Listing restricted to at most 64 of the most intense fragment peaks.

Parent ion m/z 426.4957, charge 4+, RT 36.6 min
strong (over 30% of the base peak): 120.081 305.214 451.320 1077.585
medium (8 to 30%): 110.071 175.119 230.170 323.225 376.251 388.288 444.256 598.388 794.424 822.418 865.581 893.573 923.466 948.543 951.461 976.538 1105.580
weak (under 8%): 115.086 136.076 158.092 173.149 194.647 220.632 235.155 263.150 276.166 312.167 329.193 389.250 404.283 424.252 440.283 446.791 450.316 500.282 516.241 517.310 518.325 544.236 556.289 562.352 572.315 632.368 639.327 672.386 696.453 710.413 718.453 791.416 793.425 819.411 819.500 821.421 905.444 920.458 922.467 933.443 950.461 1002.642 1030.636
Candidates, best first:
  K[+304.2071]EREEEFK[+304.2071] - medium, 80%
  [+304.2071]-KEREEEFK[+304.2071] - very low, 10%
From protein: Bcl-2-associated transcription factor 1 (Bclaf1, Q8K019); Position in protein: 770-777; Taxon: Mus musculus
Peak labels for the leading candidate: 120.081: imm F; 305.214: cleaved tag; 424.252: b4++; 451.320: y1; 544.236: internal EREE; 562.352: b2; 598.388: y2; 718.453: b3; 948.543: a5; 976.538: b5; 1077.585: a6; 1105.580: b6

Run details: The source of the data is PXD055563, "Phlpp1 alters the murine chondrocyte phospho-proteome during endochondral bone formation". Species: Mus musculus. The sample: material: chondrocytes; extract: total protein (unenriched); fraction: 05. The enzyme used for digestion was trypsin. Which instrument? Orbitrap Fusion Lumos.